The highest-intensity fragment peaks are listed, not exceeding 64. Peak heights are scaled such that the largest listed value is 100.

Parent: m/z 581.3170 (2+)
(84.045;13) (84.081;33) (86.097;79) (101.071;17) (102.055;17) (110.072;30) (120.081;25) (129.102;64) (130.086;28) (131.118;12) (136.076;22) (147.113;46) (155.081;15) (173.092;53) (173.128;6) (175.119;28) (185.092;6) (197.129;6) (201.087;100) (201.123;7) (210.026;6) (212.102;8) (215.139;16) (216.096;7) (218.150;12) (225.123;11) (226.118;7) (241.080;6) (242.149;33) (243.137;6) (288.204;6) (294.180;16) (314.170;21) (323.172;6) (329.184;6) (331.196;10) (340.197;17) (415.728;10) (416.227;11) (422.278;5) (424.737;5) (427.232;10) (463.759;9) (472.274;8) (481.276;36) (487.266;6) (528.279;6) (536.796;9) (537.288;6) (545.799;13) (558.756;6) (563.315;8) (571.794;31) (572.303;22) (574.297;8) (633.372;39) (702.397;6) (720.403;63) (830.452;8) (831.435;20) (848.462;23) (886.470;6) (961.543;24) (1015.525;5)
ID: AELQSPNKFK (prob. 99%)
Formula: C52H84N14O16
Theoretical neutral mass: 1160.6190 Da
Cleavages seen: 8 of 9
Protein: Cytosolic non-specific dipeptidase (Cndp2, Q9D1A2)
Location: 366-375
Protein's organism: Mus musculus
Precursor neutral mass: 1160.619 Da
Peptide ends: one end was not made by the enzyme
Order taken from the database: P6-N7
Peaks accounted for:
(84.045;13)[imm E-H2O] (84.081;33)[imm K-NH3] (86.097;79)[imm L/I] (101.071;17)[imm Q] (102.055;17)[imm E] (110.072;30)[?] (120.081;25)[imm F] (129.102;64)[y1-H2O] (130.086;28)[y1-NH3] (131.118;12)[?] (136.076;22)[?] (147.113;46)[y1] (155.081;15)[?] (173.092;53)[a2] (173.128;6)[?] (175.119;28)[?] (185.092;6)[SP internal] (197.129;6)[?] (201.087;100)[b2] (201.123;7)[?] (210.026;6)[?] (212.102;8)[PN internal] (215.139;16)[?] (216.096;7)[QS internal] (218.150;12)[?] (225.123;11)[?] (226.118;7)[?] (241.080;6)[?] (242.149;33)[LQ internal] (243.137;6)[?] (288.204;6)[?] (294.180;16)[y2] (314.170;21)[b3] (323.172;6)[?] (329.184;6)[LQS internal] (331.196;10)[?] (340.197;17)[PNK internal] (415.728;10)[y7-H2O²⁺] (416.227;11)[y7-NH3²⁺] (422.278;5)[y3] (424.737;5)[y7²⁺] (427.232;10)[SPNK internal] (463.759;9)[?] (472.274;8)[y8-H2O²⁺] (481.276;36)[y8²⁺] (487.266;6)[PNKF internal] (528.279;6)[?] (536.796;9)[y9-H2O²⁺] (537.288;6)[y9-NH3²⁺] (545.799;13)[y9²⁺] (558.756;6)[?] (563.315;8)[?] (571.794;31)[?] (572.303;22)[p-H2O²⁺] (574.297;8)[?] (633.372;39)[y5] (702.397;6)[y6-H2O] (720.403;63)[y6] (830.452;8)[y7-H2O] (831.435;20)[y7-NH3] (848.462;23)[y7] (886.470;6)[?] (961.543;24)[y8] (1015.525;5)[b9]

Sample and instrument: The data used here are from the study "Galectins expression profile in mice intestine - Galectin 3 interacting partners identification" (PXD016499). Sampled organism(s): Mus musculus. Conditions of this sample: strain: C57BL/6; material: jejunum enterocytes. For digestion, trypsin was used. Fragment ions were generated by HCD.